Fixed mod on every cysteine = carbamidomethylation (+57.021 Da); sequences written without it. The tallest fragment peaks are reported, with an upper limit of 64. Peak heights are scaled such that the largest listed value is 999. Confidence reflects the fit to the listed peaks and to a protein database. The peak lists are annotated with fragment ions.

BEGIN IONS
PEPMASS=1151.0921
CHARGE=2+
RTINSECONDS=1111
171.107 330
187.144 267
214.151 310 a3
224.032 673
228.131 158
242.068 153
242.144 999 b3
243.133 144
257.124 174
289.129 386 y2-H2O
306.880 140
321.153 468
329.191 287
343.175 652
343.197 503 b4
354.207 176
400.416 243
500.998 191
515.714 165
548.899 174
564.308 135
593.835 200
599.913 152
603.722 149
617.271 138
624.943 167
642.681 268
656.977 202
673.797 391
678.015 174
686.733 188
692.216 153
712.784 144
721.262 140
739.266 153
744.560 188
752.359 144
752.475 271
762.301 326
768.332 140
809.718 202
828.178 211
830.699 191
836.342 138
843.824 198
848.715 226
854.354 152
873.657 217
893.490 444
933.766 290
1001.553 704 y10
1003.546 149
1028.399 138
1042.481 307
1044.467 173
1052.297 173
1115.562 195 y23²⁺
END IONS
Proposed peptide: AAVTLDESGGGLQTPGGALSLVCK - 60%; alternatively anything else - 40%
Measured neutral mass: 2300.170 Da

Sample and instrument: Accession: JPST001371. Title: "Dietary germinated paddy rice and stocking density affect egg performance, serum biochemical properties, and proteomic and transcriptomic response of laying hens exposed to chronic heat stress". The specimen is from Gallus gallus. Conditions of this sample: strain: Hy-line Brown; material: serum; heat stress: chronic cyclic 27-35 °C; method: nanoLC-MS/MS Q-TOF positive mode. The proteins underwent trypsin digestion.